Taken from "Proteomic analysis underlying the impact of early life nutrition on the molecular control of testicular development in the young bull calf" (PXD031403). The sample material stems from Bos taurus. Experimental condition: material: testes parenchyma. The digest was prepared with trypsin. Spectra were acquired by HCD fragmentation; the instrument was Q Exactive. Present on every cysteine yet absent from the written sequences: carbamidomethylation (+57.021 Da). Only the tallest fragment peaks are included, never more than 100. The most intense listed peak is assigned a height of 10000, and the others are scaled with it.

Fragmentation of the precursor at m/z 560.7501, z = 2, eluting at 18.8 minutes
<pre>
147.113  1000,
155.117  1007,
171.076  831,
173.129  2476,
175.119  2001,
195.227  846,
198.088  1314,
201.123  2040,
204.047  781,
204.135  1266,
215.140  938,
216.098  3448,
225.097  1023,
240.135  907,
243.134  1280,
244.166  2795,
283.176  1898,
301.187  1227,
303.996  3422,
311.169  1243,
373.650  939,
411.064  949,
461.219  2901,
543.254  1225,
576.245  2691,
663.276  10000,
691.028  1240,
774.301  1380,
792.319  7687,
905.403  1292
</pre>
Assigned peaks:
mz,ion
147.113,y1
173.129,internal SL-CO
198.088,b3-H2O
201.123,internal SL
215.140,internal LE-CO
216.098,b3
243.134,internal LE
244.166,y2
311.169,b4-H2O
461.219,y4
576.245,y5
663.276,y6
774.301,y7-H2O
792.319,y7
905.403,y8
Suggested sequence: AGSLESDGCPK
Assignment confidence: confident, 99%
Other possibilities: none
Chemical formula: C44H73N13O19S | Monoisotopic mass: 1119.4866 Da | Precursor mass error: -0.9 ppm | Share of listed intensity explained: 68% | Cleavages seen: 7 of 10 | From protein: Methyl-CpG-binding protein 2 (MECP2, A0AAA9TXS8) | Position in protein: 477-487 | Neutral mass: 1119.486 Da | Residues whose order the peaks leave open: A1-S3, G8-C9